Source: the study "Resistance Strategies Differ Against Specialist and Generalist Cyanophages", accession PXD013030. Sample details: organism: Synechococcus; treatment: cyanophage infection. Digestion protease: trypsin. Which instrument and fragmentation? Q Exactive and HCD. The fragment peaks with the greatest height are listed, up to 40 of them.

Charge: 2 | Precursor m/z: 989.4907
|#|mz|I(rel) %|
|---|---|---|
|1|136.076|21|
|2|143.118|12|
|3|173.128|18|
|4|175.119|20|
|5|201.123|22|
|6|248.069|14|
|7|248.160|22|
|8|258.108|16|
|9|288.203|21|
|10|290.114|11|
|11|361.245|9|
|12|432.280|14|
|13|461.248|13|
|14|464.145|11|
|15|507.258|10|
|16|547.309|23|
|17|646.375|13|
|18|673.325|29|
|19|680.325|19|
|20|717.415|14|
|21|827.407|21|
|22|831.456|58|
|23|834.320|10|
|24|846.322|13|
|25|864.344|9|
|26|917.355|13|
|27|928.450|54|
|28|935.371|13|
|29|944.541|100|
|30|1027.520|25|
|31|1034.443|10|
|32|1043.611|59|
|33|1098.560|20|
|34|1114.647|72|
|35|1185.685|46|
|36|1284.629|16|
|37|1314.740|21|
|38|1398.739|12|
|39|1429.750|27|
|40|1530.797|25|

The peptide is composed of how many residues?
Length: 19 residues.

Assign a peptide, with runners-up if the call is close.
SLSC(+57.02)TDEAAVINAVDAITK, probability 99%

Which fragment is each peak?
y9+ 944.54, y11+ 1114.65, y10+ 1043.61, y8+ 831.46, y12+ 1185.69, y14+ 1429.75, y15+ 1530.80, y5+ 547.31, y2+ 248.16, b2+ 201.12, a2+ 173.13, y4+ 432.28, internal SC(+57.02) 248.07, y7+ 717.42, y6+ 646.38, b8-H2O+ 846.32, b9+ 935.37, internal SC(+57.02)TD 464.15, b10+ 1034.44, y3+ 361.25, b8+ 864.34

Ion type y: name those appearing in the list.
y2, y3, y4, y5, y6, y7, y8, y9, y10, y11, y12, y14 and y15.

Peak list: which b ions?
b2, b8, b9 and b10.

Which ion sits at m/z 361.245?
The ion at m/z 361.245 is y3+, corresponding to the last 3 residues (ITK), charge 1+.